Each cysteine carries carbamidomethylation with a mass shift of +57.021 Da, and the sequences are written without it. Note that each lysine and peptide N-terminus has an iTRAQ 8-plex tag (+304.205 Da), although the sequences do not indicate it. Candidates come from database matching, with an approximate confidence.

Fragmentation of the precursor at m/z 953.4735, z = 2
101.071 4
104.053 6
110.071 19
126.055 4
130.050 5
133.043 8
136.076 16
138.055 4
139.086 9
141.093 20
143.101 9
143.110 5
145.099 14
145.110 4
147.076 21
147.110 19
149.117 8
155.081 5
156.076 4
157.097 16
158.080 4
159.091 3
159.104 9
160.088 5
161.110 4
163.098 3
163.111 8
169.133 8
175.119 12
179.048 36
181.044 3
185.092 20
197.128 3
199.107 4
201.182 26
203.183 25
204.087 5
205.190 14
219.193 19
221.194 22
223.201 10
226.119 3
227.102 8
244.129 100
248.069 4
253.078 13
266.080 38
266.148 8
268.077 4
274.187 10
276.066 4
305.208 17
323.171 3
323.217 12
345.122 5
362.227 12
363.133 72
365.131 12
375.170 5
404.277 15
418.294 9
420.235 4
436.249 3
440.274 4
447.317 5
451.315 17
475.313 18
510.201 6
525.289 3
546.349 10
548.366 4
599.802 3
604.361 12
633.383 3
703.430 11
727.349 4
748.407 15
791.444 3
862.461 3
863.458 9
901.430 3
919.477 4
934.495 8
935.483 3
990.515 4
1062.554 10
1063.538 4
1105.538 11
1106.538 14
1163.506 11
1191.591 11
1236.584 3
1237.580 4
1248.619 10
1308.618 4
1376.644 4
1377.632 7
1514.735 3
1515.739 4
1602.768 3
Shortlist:
1. VAEVCAQEGPVSMPQ	0.99
Mass error: +2.4 ppm; Cleavages seen: 12 of 14; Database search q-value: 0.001; Protein match: Protein phosphatase 1B (C7M84_008469, A0A423T9I1); Residues: 276-290; Observed mass: 1904.932 Da; Specificity: one end was not made by the enzyme; Residues the ladder does not order: P10-S12
Peaks accounted for: 101.071 -> Imm-Q | 104.053 -> Imm-M | 130.050 -> y1-NH3 | 133.043 -> Imm-C(cam) | 147.076 -> y1 | 226.119 -> y2-H2O | 227.102 -> y2-NH3 | 244.129 -> y2 | 375.170 -> y3 | 404.277 -> b1 | 447.317 -> a2 | 475.313 -> b2 | 604.361 -> b3 | 703.430 -> b4 | 863.458 -> b5 | 934.495 -> b6 | 1062.554 -> b7 | 1191.591 -> b8 | 1248.619 -> b9 | 1514.735 -> b12-NH3 | 1515.739 -> b12-NH3 iso1

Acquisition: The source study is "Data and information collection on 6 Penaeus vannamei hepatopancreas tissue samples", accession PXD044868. This sample is of Penaeus vannamei origin. Proteins were subjected to digestion with trypsin. The spectra were recorded on Q Exactive HF.